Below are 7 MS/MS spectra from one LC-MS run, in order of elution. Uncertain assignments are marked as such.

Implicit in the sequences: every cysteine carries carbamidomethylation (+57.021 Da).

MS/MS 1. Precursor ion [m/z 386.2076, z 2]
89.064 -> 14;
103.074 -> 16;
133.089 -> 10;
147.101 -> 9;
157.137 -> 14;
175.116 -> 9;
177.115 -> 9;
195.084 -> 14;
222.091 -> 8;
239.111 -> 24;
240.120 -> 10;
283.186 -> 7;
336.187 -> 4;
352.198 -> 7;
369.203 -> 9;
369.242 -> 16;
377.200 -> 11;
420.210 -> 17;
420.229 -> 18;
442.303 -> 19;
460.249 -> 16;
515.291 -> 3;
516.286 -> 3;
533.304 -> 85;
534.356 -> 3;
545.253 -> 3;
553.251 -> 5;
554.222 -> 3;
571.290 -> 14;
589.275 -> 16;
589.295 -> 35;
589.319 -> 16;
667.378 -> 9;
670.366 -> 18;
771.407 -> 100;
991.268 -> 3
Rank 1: THLSSAR
Match confidence: likely, 75%
Ion assignments:
175.12: y(1) +R
533.30: y(5)
670.37: y(6) +H
239.11: b(2) +TH
352.20: b(3) +L
515.29: y(5)-H2O
516.29: y(5)-NH3
377.20: parent-H2O(2+)
771.41: parent

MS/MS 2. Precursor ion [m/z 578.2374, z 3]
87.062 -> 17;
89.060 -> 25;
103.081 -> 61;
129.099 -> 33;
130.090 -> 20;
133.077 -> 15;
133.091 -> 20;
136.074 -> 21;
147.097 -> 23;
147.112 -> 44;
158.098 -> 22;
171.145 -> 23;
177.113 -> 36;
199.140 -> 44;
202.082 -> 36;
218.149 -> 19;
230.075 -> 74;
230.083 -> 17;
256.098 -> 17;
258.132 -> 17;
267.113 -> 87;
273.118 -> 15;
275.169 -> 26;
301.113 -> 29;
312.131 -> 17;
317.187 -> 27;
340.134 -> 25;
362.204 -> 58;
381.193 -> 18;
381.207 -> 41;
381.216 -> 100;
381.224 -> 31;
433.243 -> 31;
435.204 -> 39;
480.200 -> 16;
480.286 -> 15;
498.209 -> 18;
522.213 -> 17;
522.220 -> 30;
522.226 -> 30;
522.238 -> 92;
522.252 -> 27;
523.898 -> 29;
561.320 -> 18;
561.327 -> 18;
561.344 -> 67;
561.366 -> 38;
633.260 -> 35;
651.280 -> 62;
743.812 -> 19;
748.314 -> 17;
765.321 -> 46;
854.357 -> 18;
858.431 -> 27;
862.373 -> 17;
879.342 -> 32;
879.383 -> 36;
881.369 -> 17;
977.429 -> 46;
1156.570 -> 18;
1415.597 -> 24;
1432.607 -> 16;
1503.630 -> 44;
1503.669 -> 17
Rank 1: unidentified

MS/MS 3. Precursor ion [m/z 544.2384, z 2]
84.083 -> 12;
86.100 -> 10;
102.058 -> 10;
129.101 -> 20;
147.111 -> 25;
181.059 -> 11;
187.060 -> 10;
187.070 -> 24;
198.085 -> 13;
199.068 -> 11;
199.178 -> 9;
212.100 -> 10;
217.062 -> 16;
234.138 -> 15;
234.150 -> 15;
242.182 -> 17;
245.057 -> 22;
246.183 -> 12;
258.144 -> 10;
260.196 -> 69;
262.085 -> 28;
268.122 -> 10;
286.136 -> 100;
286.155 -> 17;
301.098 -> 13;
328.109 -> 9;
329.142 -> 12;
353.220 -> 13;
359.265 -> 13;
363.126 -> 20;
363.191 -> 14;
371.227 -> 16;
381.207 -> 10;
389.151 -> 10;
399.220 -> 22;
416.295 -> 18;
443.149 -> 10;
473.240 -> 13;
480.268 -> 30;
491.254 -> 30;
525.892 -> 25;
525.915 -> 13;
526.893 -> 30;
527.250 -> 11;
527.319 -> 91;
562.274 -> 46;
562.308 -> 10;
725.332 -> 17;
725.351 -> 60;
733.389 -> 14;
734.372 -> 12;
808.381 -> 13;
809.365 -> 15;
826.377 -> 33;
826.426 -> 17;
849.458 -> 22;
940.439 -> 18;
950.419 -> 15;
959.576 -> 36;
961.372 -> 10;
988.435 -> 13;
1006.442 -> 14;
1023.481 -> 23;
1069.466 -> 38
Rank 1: M[Oxidation]NTYAQESK
Match confidence: confident, 99%
PTMs: oxidation on M1; Species: Helicobacter pylori
Ion assignments:
147.11: y(1) +K
363.19: y(3) +ES
491.25: y(4) +Q
562.27: y(5) +A
725.35: y(6) +Y
940.44: y(8) +NT
262.09: b(2) +M[Oxidation]N
363.13: b(3) +T
129.10: y(1)-H2O
473.24: y(4)-H2O
808.38: y(7)-H2O
809.37: y(7)-NH3
245.06: b(2)-NH3
329.14: int(AQE)

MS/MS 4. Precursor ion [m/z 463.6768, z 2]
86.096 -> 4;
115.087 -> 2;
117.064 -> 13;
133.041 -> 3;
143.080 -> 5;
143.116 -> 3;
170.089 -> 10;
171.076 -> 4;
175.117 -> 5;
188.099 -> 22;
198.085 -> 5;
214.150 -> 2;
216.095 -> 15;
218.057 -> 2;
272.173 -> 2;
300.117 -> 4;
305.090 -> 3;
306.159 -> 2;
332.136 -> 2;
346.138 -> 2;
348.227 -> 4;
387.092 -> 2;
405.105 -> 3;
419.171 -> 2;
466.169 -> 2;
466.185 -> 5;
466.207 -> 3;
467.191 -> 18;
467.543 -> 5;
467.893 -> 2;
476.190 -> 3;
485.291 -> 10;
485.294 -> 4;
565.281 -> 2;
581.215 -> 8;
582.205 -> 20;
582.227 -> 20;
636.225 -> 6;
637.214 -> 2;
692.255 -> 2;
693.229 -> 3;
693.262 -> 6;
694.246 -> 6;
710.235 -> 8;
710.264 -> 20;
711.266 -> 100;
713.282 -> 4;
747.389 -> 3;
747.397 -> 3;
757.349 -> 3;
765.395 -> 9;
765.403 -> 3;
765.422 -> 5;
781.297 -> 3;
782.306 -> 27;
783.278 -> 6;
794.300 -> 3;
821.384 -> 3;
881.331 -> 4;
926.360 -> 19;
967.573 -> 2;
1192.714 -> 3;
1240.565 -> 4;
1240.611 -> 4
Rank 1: none found

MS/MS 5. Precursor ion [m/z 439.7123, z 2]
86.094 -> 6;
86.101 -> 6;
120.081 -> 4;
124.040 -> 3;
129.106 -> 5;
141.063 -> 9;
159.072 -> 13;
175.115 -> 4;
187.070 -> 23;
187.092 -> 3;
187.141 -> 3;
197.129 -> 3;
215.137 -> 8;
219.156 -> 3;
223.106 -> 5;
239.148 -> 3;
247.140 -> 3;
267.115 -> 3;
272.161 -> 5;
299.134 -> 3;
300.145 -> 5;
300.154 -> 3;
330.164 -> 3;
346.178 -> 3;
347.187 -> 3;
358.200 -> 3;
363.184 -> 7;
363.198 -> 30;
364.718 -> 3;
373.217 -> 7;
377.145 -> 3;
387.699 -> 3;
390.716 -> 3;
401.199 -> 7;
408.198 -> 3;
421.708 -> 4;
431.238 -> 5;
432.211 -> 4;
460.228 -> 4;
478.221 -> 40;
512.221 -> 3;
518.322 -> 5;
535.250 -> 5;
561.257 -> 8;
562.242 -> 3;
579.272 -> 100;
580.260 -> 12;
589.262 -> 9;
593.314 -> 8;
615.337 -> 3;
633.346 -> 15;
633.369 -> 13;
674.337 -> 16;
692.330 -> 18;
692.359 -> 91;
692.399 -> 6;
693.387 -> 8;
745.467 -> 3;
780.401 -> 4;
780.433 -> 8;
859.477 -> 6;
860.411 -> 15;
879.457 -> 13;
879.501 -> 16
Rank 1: GELTDTSR
Match confidence: unlikely, 35%
Runners-up: GEITDTSR, unlikely, 35%
I/L variants: identical fragment masses.
Ion assignments (top candidate):
363.20: y(3) +TSR
478.22: y(4) +D
579.27: y(5) +T
692.36: y(6) +L
187.07: b(2) +GE
300.15: b(3) +L
401.20: b(4) +T
346.18: y(3)-NH3
561.26: y(5)-H2O
562.24: y(5)-NH3
674.34: y(6)-H2O
272.16: a(3)
197.13: int(LT-H2O)
215.14: int(LT)
330.16: int(LTD)
86.09: immonium L/I

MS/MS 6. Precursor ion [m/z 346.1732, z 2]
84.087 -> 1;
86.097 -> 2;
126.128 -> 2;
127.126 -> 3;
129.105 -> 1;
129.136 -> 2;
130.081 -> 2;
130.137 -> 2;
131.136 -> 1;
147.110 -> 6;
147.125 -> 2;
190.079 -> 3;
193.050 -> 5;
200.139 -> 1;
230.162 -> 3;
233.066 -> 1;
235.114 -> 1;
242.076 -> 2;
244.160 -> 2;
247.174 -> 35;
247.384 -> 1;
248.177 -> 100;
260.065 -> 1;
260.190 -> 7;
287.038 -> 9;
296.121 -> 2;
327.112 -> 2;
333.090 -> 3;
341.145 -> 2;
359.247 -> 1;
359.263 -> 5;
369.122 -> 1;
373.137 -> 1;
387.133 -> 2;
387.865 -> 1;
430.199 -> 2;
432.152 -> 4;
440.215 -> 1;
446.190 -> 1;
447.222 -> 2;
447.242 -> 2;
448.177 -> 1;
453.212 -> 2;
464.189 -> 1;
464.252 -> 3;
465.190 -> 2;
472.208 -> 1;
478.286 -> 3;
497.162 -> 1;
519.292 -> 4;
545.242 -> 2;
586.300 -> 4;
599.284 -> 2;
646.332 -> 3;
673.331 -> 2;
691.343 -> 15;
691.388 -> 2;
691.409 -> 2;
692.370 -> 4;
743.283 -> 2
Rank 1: unassigned

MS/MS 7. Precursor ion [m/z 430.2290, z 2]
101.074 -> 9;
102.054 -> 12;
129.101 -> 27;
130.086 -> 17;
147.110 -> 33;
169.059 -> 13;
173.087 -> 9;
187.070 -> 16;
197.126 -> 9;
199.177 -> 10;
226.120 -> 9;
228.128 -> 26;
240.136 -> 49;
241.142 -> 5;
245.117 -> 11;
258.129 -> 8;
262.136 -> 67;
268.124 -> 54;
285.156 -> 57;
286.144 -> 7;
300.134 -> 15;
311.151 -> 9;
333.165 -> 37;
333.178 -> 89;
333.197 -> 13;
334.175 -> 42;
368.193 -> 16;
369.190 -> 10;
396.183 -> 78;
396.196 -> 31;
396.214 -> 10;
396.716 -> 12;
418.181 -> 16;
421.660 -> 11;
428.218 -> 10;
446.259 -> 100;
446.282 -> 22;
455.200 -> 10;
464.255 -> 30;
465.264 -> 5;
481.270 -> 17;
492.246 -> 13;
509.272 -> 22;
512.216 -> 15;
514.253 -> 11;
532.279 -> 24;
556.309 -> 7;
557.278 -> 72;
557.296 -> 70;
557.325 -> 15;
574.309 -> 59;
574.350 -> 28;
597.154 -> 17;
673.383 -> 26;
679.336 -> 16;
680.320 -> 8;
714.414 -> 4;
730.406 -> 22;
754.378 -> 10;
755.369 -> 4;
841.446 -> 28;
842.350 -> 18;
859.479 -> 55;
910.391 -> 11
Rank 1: EGVQIADK
Match confidence: confident, 99%
PTMs: none
Ion assignments:
147.11: y(1) +K
262.14: y(2) +D
333.18: y(3) +A
446.26: y(4) +I
574.31: y(5) +Q
673.38: y(6) +V
730.41: y(7) +G
187.07: b(2) +EG
286.14: b(3) +V
129.10: y(1)-H2O
130.09: y(1)-NH3
245.12: y(2)-NH3
556.31: y(5)-H2O
557.30: y(5)-NH3
169.06: b(2)-H2O
268.12: b(3)-H2O
396.18: b(4)-H2O
509.27: b(5)-H2O
102.05: a(1)
285.16: int(GVQ)

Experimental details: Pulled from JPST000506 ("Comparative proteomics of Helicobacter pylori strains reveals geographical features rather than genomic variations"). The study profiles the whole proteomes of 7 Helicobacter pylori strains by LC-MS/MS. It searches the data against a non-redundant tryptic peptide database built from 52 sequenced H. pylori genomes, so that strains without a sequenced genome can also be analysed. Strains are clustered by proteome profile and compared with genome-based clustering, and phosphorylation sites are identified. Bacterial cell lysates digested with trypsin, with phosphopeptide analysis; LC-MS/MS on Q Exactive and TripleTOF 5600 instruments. Sample conditions: organism: Helicobacter pylori. Protein digestion was performed with trypsin.